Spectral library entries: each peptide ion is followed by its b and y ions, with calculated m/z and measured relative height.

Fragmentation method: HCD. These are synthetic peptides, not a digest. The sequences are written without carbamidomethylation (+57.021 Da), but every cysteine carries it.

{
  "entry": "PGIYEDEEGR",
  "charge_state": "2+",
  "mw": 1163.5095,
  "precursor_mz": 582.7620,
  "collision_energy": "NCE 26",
  "mz": [155.08,175.12,232.14,268.17,361.18,431.23,449.18,490.23,505.72,560.27,605.25,675.30,734.30,804.34,897.36,933.38,1010.44,1067.46],
  "height": [43,1,10,39,6,9,2,14,3,8,24,8,40,1,100,3,24,50],
  "ann": ["b2","y1","y2","b3","y3","b4","y7^2","y4","y8^2","b5","y5","b6","y6","b7","y7","b8","y8","y9"]
}

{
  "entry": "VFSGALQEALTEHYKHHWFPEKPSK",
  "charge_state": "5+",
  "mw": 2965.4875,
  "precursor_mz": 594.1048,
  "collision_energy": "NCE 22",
  "mz": [147.11,247.14,331.20,334.18,459.29,462.23,509.77,574.30,575.32,578.30,617.31,650.99,688.69,703.38,712.35,712.37,755.38,792.41,798.07,835.76,859.44,878.45,879.44],
  "height": [2,35,5,3,2,22,5,10,32,9,5,16,29,10,54,54,100,26,37,14,7,6,5],
  "ann": ["y1","b2","y3","b3","y4","b5","y8^2","y13^3","b6","y9^2","y14^3","y15^3","y16^3","b7","b18^3","y17^3","y18^3","y12^2","y19^3","y20^3","y21^3","y22^3","b22^3"]
}

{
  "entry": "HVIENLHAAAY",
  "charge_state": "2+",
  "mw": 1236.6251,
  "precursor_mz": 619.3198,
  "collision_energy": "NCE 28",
  "mz": [182.08,237.13,253.12,422.23,457.75,493.26,528.78,706.39,1001.51],
  "height": [88,77,13,79,95,100,78,45,63],
  "ann": ["y1","b2","y2","b7^2","b8^2","b9^2","b10^2","b6","y9"]
}

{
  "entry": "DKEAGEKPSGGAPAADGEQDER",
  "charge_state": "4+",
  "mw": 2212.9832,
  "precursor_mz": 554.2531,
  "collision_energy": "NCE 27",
  "mz": [175.12,244.13,274.13,304.16,367.16,373.17,408.87,419.19,424.67,444.21,460.19,501.23,528.75,547.25,556.59,564.27,612.80,630.27,648.31,676.29,683.83,733.31,741.35,769.86,848.34,919.38,1127.53],
  "height": [6,5,7,29,8,8,10,32,5,10,4,4,6,70,4,97,9,19,100,18,33,39,12,20,36,10,11],
  "ann": ["y1","b2","y4^2","y2","y6^2","b3","b13^3","y3","y7^2","b4","y8^2","b5","b11^2","y4","b18^3","b12^2","b13^2","b6","b14^2","y5","b15^2","y6","b16^2","b17^2","y7","y8","b12"]
}

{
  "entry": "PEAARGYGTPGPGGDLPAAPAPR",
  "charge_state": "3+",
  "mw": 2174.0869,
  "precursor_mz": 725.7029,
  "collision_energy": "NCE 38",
  "mz": [172.11,175.12,220.63,227.10,256.15,272.17,298.14,340.20,343.21,369.18,373.19,401.70,440.26,452.22,500.75,511.30,525.28,529.26,559.80,577.78,582.34,588.31,606.29,636.84,679.39,692.32,745.36,792.47,802.38,868.42,903.43,907.50,964.52,975.00,1021.54,1039.52,1057.51,1118.60,1175.62,1272.67,1383.63,1496.71],
  "height": [1,3,1,8,2,6,3,6,2,1,1,1,26,3,1,14,4,2,5,1,15,1,2,3,100,2,3,26,7,1,21,5,6,3,12,3,16,7,8,2,10,1],
  "ann": ["y3^2","y1","y4^2","b2","y5^2","y2","b3","y7^2","y3","b4","b7^2","b8^2","y4","b9^2","b10^2","y5","b5","b11^2","y12^2","b12^2","y6","y13^2","b13^2","y14^2","y7","b15^2","b7","y8","b8","b19^2","b9","y9","y10","y21^2","y11","y22^2","b11","y12","y13","y14","b15","b16"]
}

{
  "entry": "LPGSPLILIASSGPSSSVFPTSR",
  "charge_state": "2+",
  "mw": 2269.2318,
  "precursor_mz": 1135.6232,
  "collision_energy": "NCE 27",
  "mz": [355.20,452.25,460.25,565.33,607.32,678.42,791.50,904.59,975.62,1064.54,1079.08,1121.56,1208.59,1295.62,1366.66,1479.74,1592.83,1705.91],
  "height": [24,20,49,35,25,86,54,18,17,29,19,52,20,70,100,55,88,16],
  "ann": ["b4","b5","y4","b6","y5","b7","b8","b9","b10","y10","y22^2","y11","y12","y13","y14","y15","y16","y17"]
}